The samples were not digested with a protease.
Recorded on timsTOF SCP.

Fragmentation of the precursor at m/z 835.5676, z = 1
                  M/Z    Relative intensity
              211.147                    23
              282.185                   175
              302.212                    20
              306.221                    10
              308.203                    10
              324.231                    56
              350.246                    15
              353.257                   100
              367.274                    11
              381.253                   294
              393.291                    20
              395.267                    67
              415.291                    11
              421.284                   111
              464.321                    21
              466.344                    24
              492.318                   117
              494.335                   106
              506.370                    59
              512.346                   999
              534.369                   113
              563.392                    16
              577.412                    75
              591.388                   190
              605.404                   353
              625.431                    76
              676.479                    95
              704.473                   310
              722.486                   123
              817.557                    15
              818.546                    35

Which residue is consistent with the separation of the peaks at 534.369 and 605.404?
Between the peaks lies a gap of 71.035, matching alanine (A), for which the residue mass is 71.037.

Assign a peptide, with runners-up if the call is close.
IPLPLAVL
Chance of being right: 0.90
Not ruled out: IPIPLAVI (0.10)
I/L variants: identical fragment masses.

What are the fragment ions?
211.147	b2
282.185	int(PLA)
302.212	y3
308.203	int(PLP)
324.231	b3
381.253	int(PLAV)
393.291	a4
395.267	int(LPLA)
415.291	y4
421.284	b4
492.318	int(PLPLA)
506.370	a5
512.346	y5
534.369	b5
577.412	a6
591.388	int(PLPLAV)
605.404	b6
625.431	y6
676.479	a7
704.473	b7
722.486	y7
817.557	prec-H2O
818.546	prec-NH3

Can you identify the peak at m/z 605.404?
The peak at m/z 605.404 is assigned to b6, which represents the first 6 residues (IPLPLA), charge 1+.

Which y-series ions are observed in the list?
y3, y4, y5, y6 and y7.